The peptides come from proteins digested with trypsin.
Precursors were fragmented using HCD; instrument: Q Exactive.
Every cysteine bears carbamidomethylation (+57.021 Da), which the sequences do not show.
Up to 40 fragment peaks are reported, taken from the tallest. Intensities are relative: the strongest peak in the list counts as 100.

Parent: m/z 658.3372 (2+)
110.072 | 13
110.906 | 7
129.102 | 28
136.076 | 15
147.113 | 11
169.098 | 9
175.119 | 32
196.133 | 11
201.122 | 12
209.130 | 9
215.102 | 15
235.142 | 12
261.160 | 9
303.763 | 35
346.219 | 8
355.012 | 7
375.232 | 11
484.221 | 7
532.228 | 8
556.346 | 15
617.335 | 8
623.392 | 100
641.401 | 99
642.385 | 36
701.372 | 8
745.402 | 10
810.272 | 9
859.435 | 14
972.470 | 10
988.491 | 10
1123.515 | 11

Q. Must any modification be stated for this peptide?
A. The answer is no.

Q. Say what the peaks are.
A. 175.119 -> y(1) +R, 375.232 -> y(3) +SL, 617.335 -> y(5) +NQ, 745.402 -> y(6) +Q, 859.435 -> y(7) +N, 988.491 -> y(8) +E, 215.102 -> b(2) +VD

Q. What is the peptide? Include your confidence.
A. {"VDLENQNQSLR": "90%"}

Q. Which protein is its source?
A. Lamin-C (LamC, Q03427), residues 206 to 216.

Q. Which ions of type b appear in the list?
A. b2.

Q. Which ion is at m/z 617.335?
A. Assignment for m/z 617.335: y(5), i.e. the last 5 residues (NQSLR), charge 1+.

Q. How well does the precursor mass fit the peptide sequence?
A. The computed m/z is 658.3337; the error is therefore +5.4 ppm.